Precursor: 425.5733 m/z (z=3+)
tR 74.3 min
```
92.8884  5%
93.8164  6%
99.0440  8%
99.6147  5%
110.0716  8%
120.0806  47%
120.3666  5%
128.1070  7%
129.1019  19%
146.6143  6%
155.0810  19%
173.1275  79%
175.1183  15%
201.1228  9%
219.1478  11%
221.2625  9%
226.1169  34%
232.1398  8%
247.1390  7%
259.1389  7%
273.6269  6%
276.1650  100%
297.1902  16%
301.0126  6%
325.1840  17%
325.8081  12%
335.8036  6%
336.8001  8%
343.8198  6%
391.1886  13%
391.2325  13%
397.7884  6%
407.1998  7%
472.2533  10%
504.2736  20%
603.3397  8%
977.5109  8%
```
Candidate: SLPGAVFVLDTR
Estimated confidence: almost certain
Modified residues: none | Theoretical neutral mass: 1273.7030 Da | Mass error: -3.9 ppm | Share of listed intensity explained: 66% | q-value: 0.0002 | Organism: Nitrospira moscoviensis | Order taken from the database: S1-L2, P3-F7
Marked peaks: 276.1650 = y2; 173.1275 = a2; 120.0806 = immonium F; 226.1169 = PGA internal; 504.2736 = y4; 155.0810 = PG internal; 325.1840 = PGAV internal; 175.1183 = y1; 391.1886 = y3; 472.2533 = PGAVF internal; 201.1228 = b2; 603.3397 = y5; 259.1389 = y2-NH3

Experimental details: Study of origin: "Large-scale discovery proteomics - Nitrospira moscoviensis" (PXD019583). Sample organism: Nitrospira moscoviensis. Sample conditions: run type: fraction series; strain: M-1; genome: NZ_CP011801.1; material: cells; medium: NOB mineral salts medium with nitrite; setting: membrane bioreactor, steady state; extract: soluble protein fraction, high pH reversed-phase fractionated; fraction: high pH fraction 6. Proteolysis was carried out with trypsin. Spectra from Q Exactive.